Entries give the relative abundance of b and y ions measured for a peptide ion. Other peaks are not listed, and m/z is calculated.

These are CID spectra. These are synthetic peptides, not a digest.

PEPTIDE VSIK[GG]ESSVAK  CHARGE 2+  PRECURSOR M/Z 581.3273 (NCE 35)
187.11[0.020][b2] 218.15[0.070][y2] 317.22[0.030][y3] 404.25[0.090][y4] 431.74[0.190][y7^2+]
472.76[0.010][b8^2+] 488.28[1.000][y8^2+] 491.28[0.190][y5] 531.79[0.360][y9^2+] 542.33[0.120][b4]
620.33[0.390][y6] 671.37[0.070][b5] 758.40[0.060][b6] 845.44[0.030][b7] 862.46[0.380][y7]
944.50[0.080][b8] 975.55[0.090][y8] 1015.54[0.090][b9] 1062.58[0.030][y9]

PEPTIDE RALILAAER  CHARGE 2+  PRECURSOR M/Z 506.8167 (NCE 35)
175.12[0.490][y1] 228.15[0.050][b2] 280.16[0.010][y5^2+] 284.20[0.020][b5^2+] 304.16[0.070][y2]
319.72[0.040][b6^2+] 341.23[0.100][b3] 355.24[0.040][b7^2+] 375.20[0.100][y3] 393.25[0.230][y7^2+]
419.76[0.070][b8^2+] 428.77[0.120][y8^2+] 446.24[0.170][y4] 454.31[0.260][b4] 559.32[0.250][y5]
567.40[0.260][b5] 638.43[0.770][b6] 672.40[0.220][y6] 709.47[0.470][b7] 785.49[0.340][y7]
838.51[1.000][b8] 856.53[0.530][y8]

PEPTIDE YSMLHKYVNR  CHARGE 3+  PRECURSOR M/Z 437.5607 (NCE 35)
175.12[0.116][y1] 251.10[0.158][b2] 276.15[0.042][y4^2+] 289.16[0.063][y2] 316.65[0.084][b5^2+]
340.20[0.137][y5^2+] 380.69[0.095][b6^2+] 382.14[0.084][b3] 388.23[0.179][y3] 408.73[0.432][y6^2+]
462.23[0.063][b7^2+] 465.27[0.158][y7^2+] 495.23[0.021][b4] 511.76[0.042][b8^2+] 530.79[0.874][y8^2+]
551.29[0.284][y4] 568.78[0.021][b9^2+] 574.31[1.000][y9^2+] 632.29[0.179][b5] 679.39[0.074][y5]
760.38[0.032][b6] 816.45[0.021][y6]

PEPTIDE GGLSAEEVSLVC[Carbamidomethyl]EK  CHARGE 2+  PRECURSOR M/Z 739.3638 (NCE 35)
276.16[0.050][y2] 315.17[0.040][b4] 386.20[0.070][b5] 417.72[0.010][y7^2+] 436.19[1.000][y3]
515.25[0.080][b6] 535.25[0.640][y4] 625.80[0.150][y11^2+] 644.29[0.170][b7] 648.34[0.340][y5]
682.34[0.040][y12^2+] 735.37[0.030][y6] 743.36[0.020][b8] 830.39[0.210][b9] 834.44[0.380][y7]
943.47[0.260][b10] 963.48[0.360][y8] 1042.54[0.570][b11] 1092.52[0.360][y9] 1163.56[0.150][y10]
1202.57[0.060][b12] 1250.59[0.090][y11] 1331.61[0.060][b13]